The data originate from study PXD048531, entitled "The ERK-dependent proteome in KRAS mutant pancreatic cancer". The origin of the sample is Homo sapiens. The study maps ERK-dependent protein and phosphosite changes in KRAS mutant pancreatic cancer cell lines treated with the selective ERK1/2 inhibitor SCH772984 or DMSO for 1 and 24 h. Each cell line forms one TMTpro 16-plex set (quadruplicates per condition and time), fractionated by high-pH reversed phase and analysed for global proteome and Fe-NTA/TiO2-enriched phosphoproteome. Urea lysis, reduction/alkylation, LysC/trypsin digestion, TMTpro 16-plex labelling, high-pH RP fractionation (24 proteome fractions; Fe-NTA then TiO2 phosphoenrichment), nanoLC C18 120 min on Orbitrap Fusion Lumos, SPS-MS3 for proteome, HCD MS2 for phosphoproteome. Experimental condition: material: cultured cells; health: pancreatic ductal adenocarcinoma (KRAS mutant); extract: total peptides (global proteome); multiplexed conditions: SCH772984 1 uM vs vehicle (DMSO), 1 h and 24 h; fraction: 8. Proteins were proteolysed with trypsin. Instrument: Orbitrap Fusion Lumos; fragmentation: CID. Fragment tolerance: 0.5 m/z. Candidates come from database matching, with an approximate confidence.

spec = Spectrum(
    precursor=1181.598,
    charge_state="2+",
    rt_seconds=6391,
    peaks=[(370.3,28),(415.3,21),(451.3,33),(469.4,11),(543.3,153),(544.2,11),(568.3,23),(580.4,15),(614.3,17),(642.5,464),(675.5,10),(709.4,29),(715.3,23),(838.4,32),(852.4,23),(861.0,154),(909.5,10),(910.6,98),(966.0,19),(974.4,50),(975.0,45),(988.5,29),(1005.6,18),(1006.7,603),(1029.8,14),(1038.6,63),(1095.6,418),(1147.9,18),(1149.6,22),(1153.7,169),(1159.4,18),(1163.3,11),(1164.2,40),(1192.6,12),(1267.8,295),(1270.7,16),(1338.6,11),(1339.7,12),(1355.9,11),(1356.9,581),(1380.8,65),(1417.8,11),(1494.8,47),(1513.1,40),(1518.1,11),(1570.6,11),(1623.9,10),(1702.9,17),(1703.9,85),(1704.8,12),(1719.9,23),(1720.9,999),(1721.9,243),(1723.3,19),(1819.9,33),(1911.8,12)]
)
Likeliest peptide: [+42.0106]-MLQQVPENINFPAEEEK[+304.2071]
Certainty: 0.99
PTMs: acetylation on the N-terminus and a TMTpro tag on K17 | Calculated monoisotopic mass: 2361.1847 Da | Share of listed intensity explained: 89% | Backbone bonds with an ion: 13 of 16 | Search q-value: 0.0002 | Protein: Isoleucine--tRNA ligase, cytoplasmic (IARS1, P41252) | Protein positions: 1-17 | Residues the ladder does not order: M1-L2, P6-E7, P12-A13
Fragment matches:
451.3: y1
580.4: y2
709.4: y3
838.4: y4
1006.7: y6
1153.7: y7
1267.8: y8
1380.8: y9
1494.8: y10
1720.9: y12
861.0: y12++
1819.9: y13
910.6: y13++
974.4: y14++
1038.6: y15++
415.3: b3
543.3: b4
642.5: b5
1095.6: b9
1356.9: b11
988.5: y6-H2O
1703.9: y12-NH3
544.2: b4 isotope
1704.8: y12-NH3 isotope
1721.9: y12 isotope